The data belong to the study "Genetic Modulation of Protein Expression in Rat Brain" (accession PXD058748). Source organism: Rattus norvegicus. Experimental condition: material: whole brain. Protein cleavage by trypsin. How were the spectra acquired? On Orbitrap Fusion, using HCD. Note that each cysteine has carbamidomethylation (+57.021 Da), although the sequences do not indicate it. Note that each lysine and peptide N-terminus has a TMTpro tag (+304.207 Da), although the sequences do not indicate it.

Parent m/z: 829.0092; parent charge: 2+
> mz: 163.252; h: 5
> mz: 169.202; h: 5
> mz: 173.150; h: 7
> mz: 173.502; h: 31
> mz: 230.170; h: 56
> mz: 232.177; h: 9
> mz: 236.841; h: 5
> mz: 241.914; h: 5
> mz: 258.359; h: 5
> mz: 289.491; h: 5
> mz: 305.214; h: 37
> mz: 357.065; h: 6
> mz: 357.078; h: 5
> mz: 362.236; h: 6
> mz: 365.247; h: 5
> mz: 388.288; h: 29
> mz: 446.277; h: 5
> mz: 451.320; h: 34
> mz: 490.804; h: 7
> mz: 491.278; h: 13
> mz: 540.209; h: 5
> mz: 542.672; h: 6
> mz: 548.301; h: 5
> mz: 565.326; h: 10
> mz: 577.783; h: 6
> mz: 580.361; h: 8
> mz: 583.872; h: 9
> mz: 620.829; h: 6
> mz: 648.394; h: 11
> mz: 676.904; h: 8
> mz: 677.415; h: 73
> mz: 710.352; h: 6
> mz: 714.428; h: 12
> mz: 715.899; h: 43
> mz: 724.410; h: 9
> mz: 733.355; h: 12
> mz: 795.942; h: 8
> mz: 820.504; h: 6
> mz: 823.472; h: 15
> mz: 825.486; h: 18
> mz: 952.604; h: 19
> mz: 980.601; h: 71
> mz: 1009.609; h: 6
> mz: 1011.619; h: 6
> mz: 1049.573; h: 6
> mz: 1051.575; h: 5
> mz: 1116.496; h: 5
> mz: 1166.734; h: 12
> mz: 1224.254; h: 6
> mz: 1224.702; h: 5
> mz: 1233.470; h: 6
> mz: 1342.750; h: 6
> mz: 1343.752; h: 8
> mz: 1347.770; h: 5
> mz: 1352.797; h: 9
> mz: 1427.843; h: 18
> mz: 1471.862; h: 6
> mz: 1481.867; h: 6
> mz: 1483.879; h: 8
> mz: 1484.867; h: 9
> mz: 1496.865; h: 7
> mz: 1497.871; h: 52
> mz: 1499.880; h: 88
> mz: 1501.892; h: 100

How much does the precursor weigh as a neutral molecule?
The expression (m/z − 1.00728) × 2 evaluates to 1656.004 Da.

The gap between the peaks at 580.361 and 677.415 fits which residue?
Spacing 97.054 -> proline (P), residue mass 97.053.

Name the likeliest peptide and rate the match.
GEGKPEK
Estimated probability: 95%

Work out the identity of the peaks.
  451.320 y1
  580.361 y2
  677.415 y3
  1166.734 y5
  583.872 y5²⁺
  648.394 y6²⁺
  362.236 b1
  491.278 b2
  548.301 b3
  980.601 b4
  490.804 b4²⁺
  952.604 a4
  305.214 whole tag